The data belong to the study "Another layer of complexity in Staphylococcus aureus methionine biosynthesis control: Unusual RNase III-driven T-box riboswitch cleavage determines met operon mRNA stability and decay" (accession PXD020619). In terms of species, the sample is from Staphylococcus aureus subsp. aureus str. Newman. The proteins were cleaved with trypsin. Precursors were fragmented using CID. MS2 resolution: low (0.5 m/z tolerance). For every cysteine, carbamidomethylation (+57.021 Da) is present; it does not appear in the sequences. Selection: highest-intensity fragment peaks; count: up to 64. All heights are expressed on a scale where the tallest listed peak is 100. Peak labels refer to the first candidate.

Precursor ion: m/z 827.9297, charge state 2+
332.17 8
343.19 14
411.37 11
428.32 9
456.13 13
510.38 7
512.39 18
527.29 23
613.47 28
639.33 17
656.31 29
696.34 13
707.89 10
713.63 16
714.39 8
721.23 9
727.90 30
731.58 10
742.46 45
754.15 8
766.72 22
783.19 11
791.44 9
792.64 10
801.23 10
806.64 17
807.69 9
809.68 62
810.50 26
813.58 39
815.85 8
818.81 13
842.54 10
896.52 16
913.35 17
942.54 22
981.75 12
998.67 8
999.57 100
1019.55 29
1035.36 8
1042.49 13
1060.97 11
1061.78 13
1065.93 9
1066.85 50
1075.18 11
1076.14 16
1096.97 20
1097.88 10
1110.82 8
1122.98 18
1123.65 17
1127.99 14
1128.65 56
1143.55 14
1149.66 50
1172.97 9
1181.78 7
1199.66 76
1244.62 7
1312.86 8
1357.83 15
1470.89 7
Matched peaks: 343.19 b3 | 411.37 y3 | 428.32 a4 | 510.38 b5-NH3 | 512.39 y4 | 527.29 b5 | 613.47 y5 | 639.33 b6-NH3 | 656.31 b6 | 696.34 b7-NH3 | 742.46 y6 | 813.58 y7 | 842.54 b8 | 896.52 b9-NH3 | 913.35 b9 | 942.54 y8 | 999.57 y9 | 1042.49 b10 | 1128.65 y10 | 1143.55 b11 | 1181.78 y11-H2O | 1199.66 y11 | 1244.62 b12 | 1312.86 y12 | 1357.83 b13 | 1470.89 b14
Best hit: DLNIAEGEAETTLLR(+10)
How sure: very strong
Formula: C63[13C]6H117N15[15N]4O27 | Theoretical neutral mass: 1653.8449 Da | Bonds covered: 12 of 14 | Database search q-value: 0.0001 | Measured neutral mass: 1653.845 Da | Order not shown by the fragments: D1-N3